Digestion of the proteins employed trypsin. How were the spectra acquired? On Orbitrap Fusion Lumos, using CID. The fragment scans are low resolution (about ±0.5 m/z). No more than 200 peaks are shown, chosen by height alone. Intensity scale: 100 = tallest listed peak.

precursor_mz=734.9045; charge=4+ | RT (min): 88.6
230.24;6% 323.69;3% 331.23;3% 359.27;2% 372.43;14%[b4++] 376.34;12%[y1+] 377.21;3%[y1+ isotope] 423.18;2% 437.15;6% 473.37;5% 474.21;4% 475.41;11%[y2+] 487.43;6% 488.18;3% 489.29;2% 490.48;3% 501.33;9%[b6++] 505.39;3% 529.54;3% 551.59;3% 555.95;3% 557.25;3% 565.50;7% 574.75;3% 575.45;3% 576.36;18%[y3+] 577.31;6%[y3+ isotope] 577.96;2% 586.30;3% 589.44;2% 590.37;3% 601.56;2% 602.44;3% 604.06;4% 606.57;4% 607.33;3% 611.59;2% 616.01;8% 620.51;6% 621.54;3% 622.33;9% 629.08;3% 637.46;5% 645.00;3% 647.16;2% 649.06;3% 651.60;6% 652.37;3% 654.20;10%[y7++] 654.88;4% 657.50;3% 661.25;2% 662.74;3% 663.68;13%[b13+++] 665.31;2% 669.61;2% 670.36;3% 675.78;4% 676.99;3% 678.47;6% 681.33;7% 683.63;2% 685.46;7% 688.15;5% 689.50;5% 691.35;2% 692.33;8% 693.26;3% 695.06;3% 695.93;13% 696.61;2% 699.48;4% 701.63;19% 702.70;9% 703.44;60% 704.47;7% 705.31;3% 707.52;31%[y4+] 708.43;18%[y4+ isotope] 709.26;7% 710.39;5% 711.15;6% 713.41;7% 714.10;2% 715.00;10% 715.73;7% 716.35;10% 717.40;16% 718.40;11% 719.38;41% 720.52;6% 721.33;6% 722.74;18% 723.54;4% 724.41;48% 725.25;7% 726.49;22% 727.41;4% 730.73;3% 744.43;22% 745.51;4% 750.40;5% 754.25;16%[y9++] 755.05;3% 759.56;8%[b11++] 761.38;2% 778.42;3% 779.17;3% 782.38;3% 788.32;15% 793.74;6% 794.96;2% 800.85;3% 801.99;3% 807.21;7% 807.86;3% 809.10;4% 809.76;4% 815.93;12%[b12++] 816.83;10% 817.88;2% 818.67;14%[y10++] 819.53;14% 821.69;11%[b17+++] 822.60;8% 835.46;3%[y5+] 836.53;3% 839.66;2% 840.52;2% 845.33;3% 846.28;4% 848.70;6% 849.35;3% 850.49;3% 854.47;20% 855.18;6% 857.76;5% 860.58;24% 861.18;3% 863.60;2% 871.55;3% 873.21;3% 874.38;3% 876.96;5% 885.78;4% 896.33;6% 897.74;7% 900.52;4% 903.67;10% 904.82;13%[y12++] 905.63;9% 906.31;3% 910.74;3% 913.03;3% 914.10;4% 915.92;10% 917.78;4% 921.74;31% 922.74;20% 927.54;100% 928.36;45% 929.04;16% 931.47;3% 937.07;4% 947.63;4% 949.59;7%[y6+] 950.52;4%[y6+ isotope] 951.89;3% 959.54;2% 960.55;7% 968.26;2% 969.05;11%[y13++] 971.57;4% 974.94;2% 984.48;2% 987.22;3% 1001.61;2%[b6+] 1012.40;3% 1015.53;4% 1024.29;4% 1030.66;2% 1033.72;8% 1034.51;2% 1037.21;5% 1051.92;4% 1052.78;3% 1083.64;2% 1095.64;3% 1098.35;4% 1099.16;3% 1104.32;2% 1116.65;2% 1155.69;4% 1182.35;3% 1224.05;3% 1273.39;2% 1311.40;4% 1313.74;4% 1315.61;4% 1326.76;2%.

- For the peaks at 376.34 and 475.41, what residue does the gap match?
  A gap of 99.07 fits valine (V), residue mass 99.07.

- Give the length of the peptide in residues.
  It has 19 residues.

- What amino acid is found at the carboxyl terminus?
  Lysine (K)

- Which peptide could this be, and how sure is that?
  (+229.16)-ELRDEEQTAESIK(+229.16)NQMTVK(+229.16) (confidence 99%)

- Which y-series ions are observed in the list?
  y1, y2, y3, y4, y5, y6, y7, y9, y10, y12 and y13.

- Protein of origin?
  DNA replication licensing factor MCM6 (MCM6, Q14566), residues 314 to 332.

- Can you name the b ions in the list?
  b4, b6, b11, b12, b13 and b17.